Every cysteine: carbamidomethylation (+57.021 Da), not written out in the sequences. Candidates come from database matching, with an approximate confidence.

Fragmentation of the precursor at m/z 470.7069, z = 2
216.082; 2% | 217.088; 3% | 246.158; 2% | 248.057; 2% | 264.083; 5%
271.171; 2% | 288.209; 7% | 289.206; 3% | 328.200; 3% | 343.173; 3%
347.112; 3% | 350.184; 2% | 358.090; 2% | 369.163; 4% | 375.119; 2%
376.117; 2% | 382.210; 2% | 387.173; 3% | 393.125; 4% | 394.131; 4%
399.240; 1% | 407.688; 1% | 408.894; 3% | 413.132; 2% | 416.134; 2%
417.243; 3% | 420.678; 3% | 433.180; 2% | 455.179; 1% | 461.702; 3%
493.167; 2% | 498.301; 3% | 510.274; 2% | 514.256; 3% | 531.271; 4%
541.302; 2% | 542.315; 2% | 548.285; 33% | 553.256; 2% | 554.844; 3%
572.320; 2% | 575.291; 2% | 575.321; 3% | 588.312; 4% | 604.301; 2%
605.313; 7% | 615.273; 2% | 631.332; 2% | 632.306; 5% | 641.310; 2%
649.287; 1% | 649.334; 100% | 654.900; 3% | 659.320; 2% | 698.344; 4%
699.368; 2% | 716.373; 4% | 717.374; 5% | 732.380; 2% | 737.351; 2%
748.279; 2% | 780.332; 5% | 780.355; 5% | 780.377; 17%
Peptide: CMTMEIR (very high)
Mods: only the fixed ones
Monoisotopic mass: 939.3976 Da
Precursor mass error: +1.7 ppm
Intensity explained: 55%
Protein: Succinate dehydrogenase flavoprotein subunit (sdhA, Q57AZ4)
Residues: 307-313
Species: Brucella abortus
Neutral mass: 939.399 Da
Order taken from the database: E5-R7
Marked peaks:
216.082; 2% = ? | 217.088; 3% = ? | 246.158; 2% = ? | 248.057; 2% = ? | 264.083; 5% = a2
271.171; 2% = ? | 288.209; 7% = ? | 289.206; 3% = ? | 328.200; 3% = ? | 343.173; 3% = ?
347.112; 3% = ? | 350.184; 2% = ? | 358.090; 2% = ? | 369.163; 4% = ? | 375.119; 2% = b3-18
376.117; 2% = ? | 382.210; 2% = ? | 387.173; 3% = ? | 393.125; 4% = b3 | 394.131; 4% = ?
399.240; 1% = y3-18 | 407.688; 1% = ? | 408.894; 3% = ? | 413.132; 2% = ? | 416.134; 2% = ?
417.243; 3% = y3 | 420.678; 3% = ? | 433.180; 2% = ? | 455.179; 1% = ? | 461.702; 3% = parent-18^2
493.167; 2% = ? | 498.301; 3% = ? | 510.274; 2% = ? | 514.256; 3% = ? | 531.271; 4% = ?
541.302; 2% = ? | 542.315; 2% = ? | 548.285; 33% = y4 | 553.256; 2% = ? | 554.844; 3% = ?
572.320; 2% = ? | 575.291; 2% = ? | 575.321; 3% = ? | 588.312; 4% = ? | 604.301; 2% = ?
605.313; 7% = ? | 615.273; 2% = ? | 631.332; 2% = y5-18 | 632.306; 5% = y5-17 | 641.310; 2% = ?
649.287; 1% = ? | 649.334; 100% = y5 | 654.900; 3% = ? | 659.320; 2% = ? | 698.344; 4% = ?
699.368; 2% = ? | 716.373; 4% = ? | 717.374; 5% = ? | 732.380; 2% = ? | 737.351; 2% = ?
748.279; 2% = b6-18 | 780.332; 5% = ? | 780.355; 5% = ? | 780.377; 17% = y6

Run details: Derived from Brucella abortus. The sample: material: cell lysate; extract: Strep-tag affinity pull-down of MpcA (MagStrep XT beads). Digestion enzyme: trypsin. The spectra were recorded on timsTOF Pro.